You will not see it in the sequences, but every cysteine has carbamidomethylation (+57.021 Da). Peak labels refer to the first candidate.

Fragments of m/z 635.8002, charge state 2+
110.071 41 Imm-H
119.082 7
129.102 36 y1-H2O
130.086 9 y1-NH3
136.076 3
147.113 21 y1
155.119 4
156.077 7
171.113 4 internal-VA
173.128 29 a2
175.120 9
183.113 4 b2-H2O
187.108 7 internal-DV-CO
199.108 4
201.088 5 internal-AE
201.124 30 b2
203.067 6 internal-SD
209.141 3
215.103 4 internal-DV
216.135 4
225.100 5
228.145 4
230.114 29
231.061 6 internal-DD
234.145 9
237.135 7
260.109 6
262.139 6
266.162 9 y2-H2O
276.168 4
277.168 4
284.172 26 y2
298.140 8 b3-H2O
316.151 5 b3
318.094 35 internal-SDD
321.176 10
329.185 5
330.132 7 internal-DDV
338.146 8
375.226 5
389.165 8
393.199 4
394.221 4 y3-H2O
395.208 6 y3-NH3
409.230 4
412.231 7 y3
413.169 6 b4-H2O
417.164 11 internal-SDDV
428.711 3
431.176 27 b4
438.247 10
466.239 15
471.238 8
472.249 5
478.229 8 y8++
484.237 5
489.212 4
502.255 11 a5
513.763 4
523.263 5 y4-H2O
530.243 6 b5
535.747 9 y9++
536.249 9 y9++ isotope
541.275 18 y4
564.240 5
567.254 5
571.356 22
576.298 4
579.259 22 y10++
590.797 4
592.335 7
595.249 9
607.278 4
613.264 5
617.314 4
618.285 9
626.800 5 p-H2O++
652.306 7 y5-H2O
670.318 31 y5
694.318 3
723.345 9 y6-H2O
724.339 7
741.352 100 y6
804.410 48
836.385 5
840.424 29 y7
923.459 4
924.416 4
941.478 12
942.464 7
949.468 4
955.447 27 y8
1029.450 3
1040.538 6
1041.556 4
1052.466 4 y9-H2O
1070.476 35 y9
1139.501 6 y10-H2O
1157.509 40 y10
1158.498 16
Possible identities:
1) LSDDVAEEQHK	99%
Elemental formula: C52H83N15O22
Calculated mass: 1269.5837 Da
Mass error: +1.7 ppm
Organism: Danio rerio
Measured neutral mass: 1269.586 Da
Order not fixed by the main ion series: none

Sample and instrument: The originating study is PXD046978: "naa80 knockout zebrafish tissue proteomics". Sample species: Danio rerio. Zebrafish carrying CRISPR knockout alleles of naa80, the actin N-terminal acetyltransferase, were used to test whether Naa80 acetylates actins in vivo. Skeletal muscle, heart and gut from wild-type, heterozygous and homozygous (two allele) adult fish were analysed by shotgun proteomics to read actin N-terminal acetylation status. The sample: material: gut; genotype: wild type. Protease: trypsin. Note that the data were acquired on Orbitrap Exploris 480 with HCD fragmentation.